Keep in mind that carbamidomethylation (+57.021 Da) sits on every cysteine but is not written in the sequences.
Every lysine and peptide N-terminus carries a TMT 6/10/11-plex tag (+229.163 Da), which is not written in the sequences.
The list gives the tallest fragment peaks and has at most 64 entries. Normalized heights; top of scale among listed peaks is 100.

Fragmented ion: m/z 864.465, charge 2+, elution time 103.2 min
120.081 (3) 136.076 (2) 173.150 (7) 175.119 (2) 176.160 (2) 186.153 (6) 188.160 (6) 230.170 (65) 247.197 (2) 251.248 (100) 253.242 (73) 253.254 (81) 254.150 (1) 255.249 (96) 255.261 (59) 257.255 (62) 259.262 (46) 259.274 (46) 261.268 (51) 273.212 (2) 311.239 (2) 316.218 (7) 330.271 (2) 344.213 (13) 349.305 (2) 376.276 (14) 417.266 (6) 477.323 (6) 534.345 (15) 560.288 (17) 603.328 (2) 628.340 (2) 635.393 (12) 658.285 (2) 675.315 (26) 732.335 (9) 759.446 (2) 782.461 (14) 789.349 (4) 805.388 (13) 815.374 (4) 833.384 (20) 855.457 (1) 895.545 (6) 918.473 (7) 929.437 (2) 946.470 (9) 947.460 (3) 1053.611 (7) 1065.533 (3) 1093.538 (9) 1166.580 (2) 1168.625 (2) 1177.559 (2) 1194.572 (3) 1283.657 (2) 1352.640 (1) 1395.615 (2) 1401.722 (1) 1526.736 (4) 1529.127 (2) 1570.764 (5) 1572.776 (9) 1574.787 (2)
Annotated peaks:
- Imm-F, 120.081
- whole tag, 230.170
- a1, 316.218
- b1, 344.213
- y1, 376.276
- a2, 417.266
- y2, 477.323
- y3, 534.345
- b3, 560.288
- y4, 635.393
- b4-NH3, 658.285
- b4, 675.315
- b5, 732.335
- y5, 782.461
- a6, 805.388
- b6-H2O, 815.374
- b6, 833.384
- p-H2O++, 855.457
- y6, 895.545
- a7, 918.473
- b7-NH3, 929.437
- b7, 946.470
- y8, 1053.611
- b8, 1093.538
- b9-NH3, 1177.559
- y10, 1283.657
- b11, 1352.640
Peptide call: NTDDGTLFTGTK (99%)
Modifications: only the fixed ones
Calculated mass: 1726.9143 Da
Share of listed intensity explained: 30%
Backbone bonds with an ion: 11 of 11
Measured neutral mass: 1726.915 Da
Residues the ladder does not order: none

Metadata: The sample material stems from Mytilus galloprovincialis. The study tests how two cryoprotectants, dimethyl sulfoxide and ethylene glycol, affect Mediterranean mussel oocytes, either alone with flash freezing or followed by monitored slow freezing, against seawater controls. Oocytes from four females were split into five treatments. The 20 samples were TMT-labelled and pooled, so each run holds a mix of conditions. Sample conditions: material: oocytes; multiplexed conditions: seawater control, DMSO 1.5 M, ethylene glycol 1.5 M, each cryoprotectant with flash freezing or monitored slow freezing; fraction: 4. Protease for the digest: trypsin. Run on LTQ Orbitrap Elite.